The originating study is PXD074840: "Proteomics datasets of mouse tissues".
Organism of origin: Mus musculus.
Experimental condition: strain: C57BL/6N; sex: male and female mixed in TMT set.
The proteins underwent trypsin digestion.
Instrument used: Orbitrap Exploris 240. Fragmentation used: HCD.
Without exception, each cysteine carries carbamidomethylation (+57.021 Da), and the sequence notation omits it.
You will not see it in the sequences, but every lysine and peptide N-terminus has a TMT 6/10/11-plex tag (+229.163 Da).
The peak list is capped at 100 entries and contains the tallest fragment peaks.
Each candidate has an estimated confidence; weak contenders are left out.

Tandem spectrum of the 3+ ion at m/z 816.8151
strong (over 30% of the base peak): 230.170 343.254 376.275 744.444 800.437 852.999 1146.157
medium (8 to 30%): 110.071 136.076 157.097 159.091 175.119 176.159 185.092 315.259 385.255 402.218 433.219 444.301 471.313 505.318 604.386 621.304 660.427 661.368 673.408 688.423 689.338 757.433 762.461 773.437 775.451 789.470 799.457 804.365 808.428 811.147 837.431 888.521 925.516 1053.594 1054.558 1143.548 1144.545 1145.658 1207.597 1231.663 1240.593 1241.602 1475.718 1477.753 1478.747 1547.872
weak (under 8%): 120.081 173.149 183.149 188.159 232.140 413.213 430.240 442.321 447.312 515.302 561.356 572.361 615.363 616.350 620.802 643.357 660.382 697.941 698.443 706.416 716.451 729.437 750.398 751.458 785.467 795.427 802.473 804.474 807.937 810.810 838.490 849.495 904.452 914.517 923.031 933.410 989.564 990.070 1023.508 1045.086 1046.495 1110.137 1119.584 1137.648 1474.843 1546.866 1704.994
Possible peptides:
- IQTTAPPVKESSFVEK	0.99
PTMs: only the fixed ones | Precursor mass error: -0.4 ppm | Explained intensity: 42% | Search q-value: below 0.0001 | Taxon: Mus musculus | Precursor neutral mass: 2447.423 Da
Fragment assignments:
120.081: imm F
230.170: tag ion
315.259: a1
343.254: b1
376.275: y1
471.313: b2
505.318: y2
572.361: b3
604.386: y3
661.368: int. KESS
673.408: b4
697.941: b9^2
698.443: b9^2 13C
706.416: y8^2
716.451: a5
744.444: b5
751.458: y4
762.461: b10^2
804.474: y10^2
810.810: precursor-H2O^3
811.147: precursor-NH3^3
838.490: y5
849.495: b12^2
852.999: y11^2
888.521: y12^2
914.517: b13-NH3^2
923.031: b13^2
925.516: y6
989.564: y14^2
990.070: y14^2 13C
1045.086: y15-NH3^2
1053.594: y15^2
1054.558: y7
1704.994: y11